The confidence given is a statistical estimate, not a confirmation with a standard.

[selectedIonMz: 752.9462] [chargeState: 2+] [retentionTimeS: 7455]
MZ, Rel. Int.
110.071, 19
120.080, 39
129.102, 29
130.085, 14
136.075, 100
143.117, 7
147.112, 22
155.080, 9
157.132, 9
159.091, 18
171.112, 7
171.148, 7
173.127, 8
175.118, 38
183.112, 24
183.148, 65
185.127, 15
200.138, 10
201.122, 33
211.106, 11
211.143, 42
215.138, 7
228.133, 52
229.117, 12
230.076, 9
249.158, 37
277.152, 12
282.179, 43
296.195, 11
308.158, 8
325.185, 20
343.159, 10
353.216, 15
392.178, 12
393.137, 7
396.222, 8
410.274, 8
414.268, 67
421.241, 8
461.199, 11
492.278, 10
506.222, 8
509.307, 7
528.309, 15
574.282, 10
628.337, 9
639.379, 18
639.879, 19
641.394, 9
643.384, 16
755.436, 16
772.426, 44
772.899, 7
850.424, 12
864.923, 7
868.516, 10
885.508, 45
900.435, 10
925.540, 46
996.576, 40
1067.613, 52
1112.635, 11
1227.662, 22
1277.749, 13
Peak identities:
y1 +K	147.112
y4 +PGL	414.268
y5 +N	528.309
y6 +L	641.394
y7 +N	755.436
y8 +L	868.516
y9 +G	925.540
y10 +A	996.576
y11 +A	1067.613
y13 +PL	1277.749
y13^2	639.379
b2 +LN	228.133
b3 +P	325.185
b5 +LA	509.307
y1-H2O	129.102
y1-NH3	130.085
b2-NH3	211.106
b3-NH3	308.158
b4-NH3	421.241
b5-NH3	492.278
a2	200.138
internal-PLA	282.179
internal-PLAA	353.216
internal-NPLA	396.222
y13^2 isotope	639.879
Ranking: {"LNPLAAGLNLNPGLK": 0.99}
Mods: none
Elemental formula: C68H117N19O19
Theoretical neutral mass: 1503.8773 Da
From protein: Serine and arginine rich splicing factor 11 (SRSF11, A0A671Z3N8)
Protein positions: 169-183
Taxon: Sparus aurata

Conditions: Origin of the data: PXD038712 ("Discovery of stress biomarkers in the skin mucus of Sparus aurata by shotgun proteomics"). Sample source (organism): Sparus aurata. The digest was prepared with trypsin. The peptides were measured on Q Exactive.